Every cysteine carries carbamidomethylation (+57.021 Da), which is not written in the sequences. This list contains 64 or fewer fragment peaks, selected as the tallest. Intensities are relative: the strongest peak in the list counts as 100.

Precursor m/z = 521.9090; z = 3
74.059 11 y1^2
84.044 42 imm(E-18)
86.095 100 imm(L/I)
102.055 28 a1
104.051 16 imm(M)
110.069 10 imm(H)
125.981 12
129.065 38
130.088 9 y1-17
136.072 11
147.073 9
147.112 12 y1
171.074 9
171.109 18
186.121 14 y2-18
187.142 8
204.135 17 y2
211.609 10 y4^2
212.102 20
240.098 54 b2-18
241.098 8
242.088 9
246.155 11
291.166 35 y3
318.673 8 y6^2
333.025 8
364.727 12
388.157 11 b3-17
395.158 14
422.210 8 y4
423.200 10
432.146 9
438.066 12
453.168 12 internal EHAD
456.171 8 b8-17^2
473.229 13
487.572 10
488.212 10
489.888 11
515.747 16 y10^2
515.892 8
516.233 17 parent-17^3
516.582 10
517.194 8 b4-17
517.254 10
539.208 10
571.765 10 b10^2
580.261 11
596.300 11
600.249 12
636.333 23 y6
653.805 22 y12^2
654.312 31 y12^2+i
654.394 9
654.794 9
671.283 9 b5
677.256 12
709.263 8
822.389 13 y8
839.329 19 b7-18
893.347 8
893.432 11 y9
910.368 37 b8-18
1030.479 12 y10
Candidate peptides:
- EQFEHADAITMSGK 99%
Monoisotopic mass: 1562.7035 Da
Precursor error: +1.1 ppm
Matched intensity: 62%
Protein: Tryptophanase (tnaA, I3R0J3)
Taxon: Haloferax mediterranei
Order not fixed by the main ion series: E1-Q2, F3-E4, D7-A8, I9-T10

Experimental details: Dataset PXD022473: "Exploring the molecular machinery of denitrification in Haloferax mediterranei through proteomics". The specimen is from Haloferax mediterranei ATCC 33500. Experimental condition: strain: R-4 (ATCC 33500); material: membrane fraction (detergent micelles); genotype: wild type; treatment: anaerobic with 50 mM nitrate (denitrifying); time: 6 days anaerobic incubation; medium: 20% salt water with 0.5% yeast extract; extract: Triton X-100 solubilised membrane proteins; method: reversed-phase peptide LC, positive ESI QTOF, Auto MS/MS. The protease here was trypsin. MS/MS fragmentation: CID.